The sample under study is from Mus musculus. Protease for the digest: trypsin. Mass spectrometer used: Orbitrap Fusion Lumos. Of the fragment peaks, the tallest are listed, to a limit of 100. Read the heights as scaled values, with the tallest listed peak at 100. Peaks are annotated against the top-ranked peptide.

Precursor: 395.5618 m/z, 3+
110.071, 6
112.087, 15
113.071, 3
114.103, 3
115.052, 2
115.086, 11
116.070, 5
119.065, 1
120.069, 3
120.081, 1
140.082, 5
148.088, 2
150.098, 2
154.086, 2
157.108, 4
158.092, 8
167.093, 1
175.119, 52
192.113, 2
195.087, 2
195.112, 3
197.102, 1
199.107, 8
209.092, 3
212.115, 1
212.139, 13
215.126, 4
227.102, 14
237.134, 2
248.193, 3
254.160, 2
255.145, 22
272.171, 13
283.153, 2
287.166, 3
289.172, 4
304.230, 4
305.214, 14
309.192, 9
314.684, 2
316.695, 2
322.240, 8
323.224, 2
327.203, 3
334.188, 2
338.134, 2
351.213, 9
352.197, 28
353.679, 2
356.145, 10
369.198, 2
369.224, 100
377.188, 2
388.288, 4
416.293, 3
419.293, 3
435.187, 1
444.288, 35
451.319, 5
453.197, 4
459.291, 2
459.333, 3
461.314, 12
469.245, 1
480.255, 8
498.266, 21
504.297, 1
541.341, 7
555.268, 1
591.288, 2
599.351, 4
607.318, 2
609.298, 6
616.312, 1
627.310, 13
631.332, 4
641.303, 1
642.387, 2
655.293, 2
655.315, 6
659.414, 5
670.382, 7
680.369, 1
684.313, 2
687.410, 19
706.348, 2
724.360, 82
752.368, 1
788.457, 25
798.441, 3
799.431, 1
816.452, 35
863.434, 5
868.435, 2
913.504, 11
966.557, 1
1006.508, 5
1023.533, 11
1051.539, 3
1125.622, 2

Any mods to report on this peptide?
Yes. Modification list: a TMTpro tag on the N-terminus.

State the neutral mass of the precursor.
Computed: 1183.664 Da. Method: (m/z − 1.00728) × 3.

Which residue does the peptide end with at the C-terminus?
Arginine [R].

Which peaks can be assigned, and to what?
175.12	y1 +R
272.17	y2 +P
369.22	y3 +P
498.27	y4 +E
627.31	y5 +E
724.36	y6 +P
461.31	b1 +[TMTpro]-R
687.41	b3 +PE
816.45	b4 +E
913.50	b5 +P
157.11	y1-H2O
158.09	y1-NH3
254.16	y2-H2O
255.15	y2-NH3
351.21	y3-H2O
352.20	y3-NH3
480.26	y4-H2O
609.30	y5-H2O
706.35	y6-H2O
353.68	y6-H2O 2+
541.34	b2-NH3
670.38	b3-NH3
798.44	b4-H2O
799.43	b4-NH3
659.41	a3
788.46	a4
195.11	int(PP)
199.11	int(PE-CO)
209.09	int(PE-H2O)
227.10	int(PE)
338.13	int(PEE-H2O)
356.15	int(PEE)
453.20	int(PEEP)
112.09	imm(R-NH3)
305.21	intact tag

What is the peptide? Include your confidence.
[TMTpro]-RPEEPPR (0.99)

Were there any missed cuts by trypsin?
Missed sites: 0.

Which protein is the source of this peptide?
Murinoglobulin-1 (Mug1, P28665), residues 714 to 720.

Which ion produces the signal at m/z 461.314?
The ion observed at m/z 461.314 is b1. It represents the first residue (R), charge 1+.

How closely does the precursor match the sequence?
Referenced to the computed m/z of 395.5617, the error is +0.1 ppm.